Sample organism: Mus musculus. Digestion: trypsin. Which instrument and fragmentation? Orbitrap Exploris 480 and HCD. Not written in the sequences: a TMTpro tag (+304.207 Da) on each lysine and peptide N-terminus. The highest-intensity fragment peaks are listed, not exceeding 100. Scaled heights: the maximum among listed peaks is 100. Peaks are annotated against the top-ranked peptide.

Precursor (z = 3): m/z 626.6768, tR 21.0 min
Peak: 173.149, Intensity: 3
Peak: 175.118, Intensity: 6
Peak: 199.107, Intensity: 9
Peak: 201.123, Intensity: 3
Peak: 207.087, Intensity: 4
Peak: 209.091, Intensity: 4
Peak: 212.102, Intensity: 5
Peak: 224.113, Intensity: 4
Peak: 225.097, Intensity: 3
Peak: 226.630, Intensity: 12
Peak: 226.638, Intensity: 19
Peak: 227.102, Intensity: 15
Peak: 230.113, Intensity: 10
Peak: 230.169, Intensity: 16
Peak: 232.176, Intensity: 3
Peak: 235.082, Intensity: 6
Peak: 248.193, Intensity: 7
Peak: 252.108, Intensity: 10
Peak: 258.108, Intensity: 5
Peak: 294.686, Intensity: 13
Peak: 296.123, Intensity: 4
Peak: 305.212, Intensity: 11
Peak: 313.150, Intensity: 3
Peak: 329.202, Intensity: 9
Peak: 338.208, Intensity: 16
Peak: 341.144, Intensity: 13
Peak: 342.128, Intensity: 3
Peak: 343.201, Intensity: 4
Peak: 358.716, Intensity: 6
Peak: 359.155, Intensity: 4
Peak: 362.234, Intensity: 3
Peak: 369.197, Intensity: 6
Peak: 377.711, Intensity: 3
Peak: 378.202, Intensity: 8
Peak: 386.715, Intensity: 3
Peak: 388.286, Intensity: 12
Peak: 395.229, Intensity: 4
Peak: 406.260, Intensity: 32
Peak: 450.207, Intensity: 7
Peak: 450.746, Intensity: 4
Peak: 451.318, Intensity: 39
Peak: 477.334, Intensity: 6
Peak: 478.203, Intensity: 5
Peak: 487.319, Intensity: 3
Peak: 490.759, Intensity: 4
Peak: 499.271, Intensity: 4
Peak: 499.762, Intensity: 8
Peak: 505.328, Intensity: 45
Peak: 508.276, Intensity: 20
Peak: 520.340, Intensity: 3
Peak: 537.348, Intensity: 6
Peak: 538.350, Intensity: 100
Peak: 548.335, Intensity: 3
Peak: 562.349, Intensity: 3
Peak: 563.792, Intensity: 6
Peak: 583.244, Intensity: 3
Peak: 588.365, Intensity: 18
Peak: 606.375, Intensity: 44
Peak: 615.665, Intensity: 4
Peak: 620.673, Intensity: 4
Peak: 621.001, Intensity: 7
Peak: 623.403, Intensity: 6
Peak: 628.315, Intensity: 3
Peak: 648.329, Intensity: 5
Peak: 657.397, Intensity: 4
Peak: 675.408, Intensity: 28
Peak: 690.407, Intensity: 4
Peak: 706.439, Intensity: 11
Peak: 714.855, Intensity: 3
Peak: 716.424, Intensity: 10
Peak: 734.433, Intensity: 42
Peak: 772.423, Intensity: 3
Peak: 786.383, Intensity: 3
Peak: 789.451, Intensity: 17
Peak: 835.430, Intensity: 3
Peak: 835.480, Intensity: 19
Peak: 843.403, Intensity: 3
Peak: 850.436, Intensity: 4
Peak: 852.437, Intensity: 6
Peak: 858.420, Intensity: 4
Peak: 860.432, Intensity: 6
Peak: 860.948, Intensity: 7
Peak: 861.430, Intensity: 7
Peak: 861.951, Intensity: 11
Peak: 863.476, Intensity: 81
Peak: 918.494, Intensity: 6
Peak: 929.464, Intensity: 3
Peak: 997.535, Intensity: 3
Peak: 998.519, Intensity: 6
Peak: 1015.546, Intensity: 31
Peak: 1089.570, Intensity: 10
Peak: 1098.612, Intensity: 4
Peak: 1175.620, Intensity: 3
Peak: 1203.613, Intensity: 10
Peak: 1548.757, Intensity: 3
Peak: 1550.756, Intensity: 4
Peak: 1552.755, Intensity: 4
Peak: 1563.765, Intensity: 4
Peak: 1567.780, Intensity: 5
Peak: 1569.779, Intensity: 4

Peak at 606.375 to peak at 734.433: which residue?
The step is 128.058; glutamine (Q) has residue mass 128.059 and matches it.

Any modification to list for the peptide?
None.

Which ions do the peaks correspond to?
mz,ion
451.318,y1 +K
538.350,y2 +S
675.408,y3 +H
338.208,y3++
789.451,y4 +N
395.229,y4++
918.494,y5 +E
1015.546,y6 +P
508.276,y6++
406.260,b1 +T
505.328,b2 +V
606.375,b3 +T
734.433,b4 +Q
863.476,b5 +E
1089.570,b7 +PE
1203.613,b8 +N
520.340,y2-H2O
657.397,y3-H2O
329.202,y3-H2O++
772.423,y4-NH3
386.715,y4-NH3++
450.746,y5-H2O++
997.535,y6-H2O
998.519,y6-NH3
499.271,y6-H2O++
499.762,y6-NH3++
563.792,y7-H2O++
628.315,y8-NH3++
487.319,b2-H2O
588.365,b3-H2O
716.424,b4-H2O
477.334,a2
706.439,a4
835.480,a5
1175.620,a8
620.673,p-H2O+++
621.001,p-NH3+++
199.107,internal EP-CO
201.123,internal VT
207.087,internal HS-H2O
209.091,internal EP-H2O
212.102,internal TQ-H2O
224.113,internal NH-CO
225.097,internal HS
227.102,internal EP
230.113,internal TQ
252.108,internal NH
258.108,internal QE
341.144,internal PEN
359.155,internal TQE
478.203,internal PENH
305.212,tag ion

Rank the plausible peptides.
{"TVTQEPENHSK": "99%"}

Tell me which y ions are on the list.
y1, y2, y3, y4, y5 and y6.